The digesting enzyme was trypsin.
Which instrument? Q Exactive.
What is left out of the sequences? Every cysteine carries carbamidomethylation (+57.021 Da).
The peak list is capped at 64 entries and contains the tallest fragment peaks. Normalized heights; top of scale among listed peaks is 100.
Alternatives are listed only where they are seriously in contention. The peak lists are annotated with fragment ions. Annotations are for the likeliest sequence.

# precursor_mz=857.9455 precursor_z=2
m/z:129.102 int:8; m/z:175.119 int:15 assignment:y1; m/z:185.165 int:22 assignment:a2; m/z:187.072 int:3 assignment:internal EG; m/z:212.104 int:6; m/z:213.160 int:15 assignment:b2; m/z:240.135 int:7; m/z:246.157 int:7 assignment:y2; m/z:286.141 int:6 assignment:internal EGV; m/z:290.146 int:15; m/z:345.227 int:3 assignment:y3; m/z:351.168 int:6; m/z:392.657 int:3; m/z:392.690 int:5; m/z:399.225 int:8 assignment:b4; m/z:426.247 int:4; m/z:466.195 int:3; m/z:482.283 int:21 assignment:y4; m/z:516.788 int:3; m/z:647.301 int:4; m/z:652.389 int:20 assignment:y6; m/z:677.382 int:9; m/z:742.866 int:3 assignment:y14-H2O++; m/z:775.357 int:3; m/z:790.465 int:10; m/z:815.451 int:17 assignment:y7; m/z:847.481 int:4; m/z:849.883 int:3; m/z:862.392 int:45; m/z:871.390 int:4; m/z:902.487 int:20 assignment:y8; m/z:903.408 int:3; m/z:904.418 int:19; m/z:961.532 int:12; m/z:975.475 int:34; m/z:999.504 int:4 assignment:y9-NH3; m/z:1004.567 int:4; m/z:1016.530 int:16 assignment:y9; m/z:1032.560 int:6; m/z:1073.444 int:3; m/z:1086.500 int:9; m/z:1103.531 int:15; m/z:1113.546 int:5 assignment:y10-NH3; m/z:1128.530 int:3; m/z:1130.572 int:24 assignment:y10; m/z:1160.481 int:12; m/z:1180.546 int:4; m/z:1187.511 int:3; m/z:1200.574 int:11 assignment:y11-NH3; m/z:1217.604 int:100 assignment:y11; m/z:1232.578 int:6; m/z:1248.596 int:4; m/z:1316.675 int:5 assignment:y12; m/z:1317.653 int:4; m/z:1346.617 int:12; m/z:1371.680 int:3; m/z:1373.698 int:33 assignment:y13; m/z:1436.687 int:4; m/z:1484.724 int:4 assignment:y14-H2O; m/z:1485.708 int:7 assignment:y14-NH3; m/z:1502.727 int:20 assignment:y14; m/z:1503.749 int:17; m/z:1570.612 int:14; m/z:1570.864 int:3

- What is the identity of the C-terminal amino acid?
  R, arginine.

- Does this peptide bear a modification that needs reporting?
  No modification to report.

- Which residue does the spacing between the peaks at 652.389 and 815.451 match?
  A gap of 163.062 fits tyrosine (Y), residue mass 163.063.

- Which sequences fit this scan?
  #1 VIEGVSNNSYGIHVAR (0.99)

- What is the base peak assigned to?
  m/z 1217.604 is y11: the last 11 residues (SNNSYGIHVAR), charge 1+.

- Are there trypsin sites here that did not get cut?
  The peptide contains none.